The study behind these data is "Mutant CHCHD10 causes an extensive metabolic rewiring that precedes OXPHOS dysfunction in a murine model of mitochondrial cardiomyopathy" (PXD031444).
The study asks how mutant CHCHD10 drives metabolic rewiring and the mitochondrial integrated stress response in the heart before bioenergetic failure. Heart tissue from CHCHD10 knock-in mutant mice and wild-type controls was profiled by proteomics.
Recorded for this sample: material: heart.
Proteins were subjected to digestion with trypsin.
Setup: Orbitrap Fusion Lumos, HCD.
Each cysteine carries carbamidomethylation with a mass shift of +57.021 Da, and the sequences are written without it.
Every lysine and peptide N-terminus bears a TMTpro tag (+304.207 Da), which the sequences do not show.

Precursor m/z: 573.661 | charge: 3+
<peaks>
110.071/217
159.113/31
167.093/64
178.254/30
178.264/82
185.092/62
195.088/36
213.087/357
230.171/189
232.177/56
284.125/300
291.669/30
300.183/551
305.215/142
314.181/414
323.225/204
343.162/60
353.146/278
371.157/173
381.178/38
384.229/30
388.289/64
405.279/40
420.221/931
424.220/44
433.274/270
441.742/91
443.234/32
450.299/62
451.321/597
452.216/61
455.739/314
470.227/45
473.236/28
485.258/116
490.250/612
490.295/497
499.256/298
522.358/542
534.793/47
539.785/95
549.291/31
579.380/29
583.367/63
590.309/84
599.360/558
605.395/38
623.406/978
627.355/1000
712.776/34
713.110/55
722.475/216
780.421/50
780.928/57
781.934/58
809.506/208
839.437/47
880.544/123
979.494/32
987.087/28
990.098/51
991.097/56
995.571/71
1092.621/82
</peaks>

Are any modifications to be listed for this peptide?
Modifications to report: none.

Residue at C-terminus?
Lysine (K).

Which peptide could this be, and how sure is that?
QGHPDASVTAK
Probability: 99%

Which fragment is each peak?
451.321,y1
522.358,y2
623.406,y3
722.475,y4
809.506,y5
880.544,y6
995.571,y7
1092.621,y8
433.274,b1
490.295,b2
627.355,b3
314.181,b3++
839.437,b5
420.221,b5++
455.739,b6++
499.256,b7++
605.395,y3-H2O
979.494,b7-H2O
490.250,b7-H2O++
539.785,b8-H2O++
590.309,b9-H2O++
405.279,a1
599.360,a3
167.093,internal GH-CO
185.092,internal PD-CO
195.088,internal GH
213.087,internal PD
284.125,internal PDA
371.157,internal PDAS
470.227,internal PDASV
110.071,imm H
305.215,tag ion

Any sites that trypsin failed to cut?
No.

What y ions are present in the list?
y1, y2, y3, y4, y5, y6, y7 and y8.

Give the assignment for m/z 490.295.
It is b2 at m/z 490.295: the first 2 residues (QG), charge 1+.

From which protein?
Nascent polypeptide-associated complex subunit alpha, muscle-specific form (Naca, P70670), residues 680 to 690.